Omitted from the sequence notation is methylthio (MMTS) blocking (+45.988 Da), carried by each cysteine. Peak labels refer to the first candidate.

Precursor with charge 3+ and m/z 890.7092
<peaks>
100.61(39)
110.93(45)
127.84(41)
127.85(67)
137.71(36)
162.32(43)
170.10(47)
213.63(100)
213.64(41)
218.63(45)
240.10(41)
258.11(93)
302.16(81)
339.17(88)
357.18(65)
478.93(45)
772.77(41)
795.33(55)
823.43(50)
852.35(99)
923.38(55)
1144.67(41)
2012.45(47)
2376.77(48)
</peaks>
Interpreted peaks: 795.33 y7; 852.35 y8; 923.38 y9; 258.11 b2; 357.18 b3; 823.43 b8; 240.10 b2-H2O; 339.17 b3-H2O
First choice: EQVLPAGQIVNCDCNAAGTQGNACR (confidence 0.90)
Mods: only the fixed ones
Molecular formula: C103H172N34O37S6
Theoretical neutral mass: 2669.0947 Da
Precursor error: +4.1 ppm
Intensity explained: 40%
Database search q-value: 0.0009
Residues whose order the peaks leave open: E1-Q2, L4-Q8, I9-A16, T19-R25

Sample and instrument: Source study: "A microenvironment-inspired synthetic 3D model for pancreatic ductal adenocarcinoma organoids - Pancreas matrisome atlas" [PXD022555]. The sample is from Mus musculus. Sample details: strain: C57BL/6; material: pancreas; health: normal; extract: extracellular matrix proteins. Protein digestion was performed with trypsin. MS used: Q Exactive HF-X.